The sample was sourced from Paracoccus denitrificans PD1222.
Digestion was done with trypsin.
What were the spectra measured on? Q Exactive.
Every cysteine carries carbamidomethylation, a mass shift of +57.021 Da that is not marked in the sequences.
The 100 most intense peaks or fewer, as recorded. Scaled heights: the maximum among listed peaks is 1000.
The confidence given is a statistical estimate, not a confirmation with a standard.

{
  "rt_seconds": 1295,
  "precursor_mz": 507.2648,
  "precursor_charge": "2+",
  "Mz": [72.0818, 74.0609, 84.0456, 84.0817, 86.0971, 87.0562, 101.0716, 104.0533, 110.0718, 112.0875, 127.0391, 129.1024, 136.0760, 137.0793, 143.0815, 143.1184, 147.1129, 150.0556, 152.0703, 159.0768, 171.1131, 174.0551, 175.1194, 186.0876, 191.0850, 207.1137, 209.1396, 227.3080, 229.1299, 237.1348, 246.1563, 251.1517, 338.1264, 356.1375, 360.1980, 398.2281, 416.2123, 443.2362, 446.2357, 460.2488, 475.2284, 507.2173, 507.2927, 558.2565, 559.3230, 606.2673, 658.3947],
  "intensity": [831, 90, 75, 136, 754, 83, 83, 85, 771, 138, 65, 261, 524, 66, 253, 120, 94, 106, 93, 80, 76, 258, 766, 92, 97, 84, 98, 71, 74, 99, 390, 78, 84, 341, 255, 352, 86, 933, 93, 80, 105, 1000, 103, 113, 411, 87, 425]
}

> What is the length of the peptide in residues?
Residue count: 9.

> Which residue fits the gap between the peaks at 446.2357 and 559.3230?
The residue mass of leucine or isoleucine (L/I) is 113.0841, which matches the gap of 113.0873.

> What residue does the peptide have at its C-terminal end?
R, arginine.

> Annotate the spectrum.
175.1194 y1 +R, 246.1563 y2 +A, 446.2357 y4 +AE, 559.3230 y5 +L, 658.3947 y6 +V, 398.2281 y7++ +H, 356.1375 b3 +SMH, 229.1299 y2-NH3, 338.1264 b3-H2O, 191.0850 a2, 209.1396 int(HV-CO), 237.1348 int(HV), 72.0818 immonium V, 84.0456 immonium E-H2O, 86.0971 immonium L/I, 104.0533 immonium M, 110.0718 immonium H, 112.0875 immonium R-NH3

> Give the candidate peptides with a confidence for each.
1) SMHVLAEAR | 0.99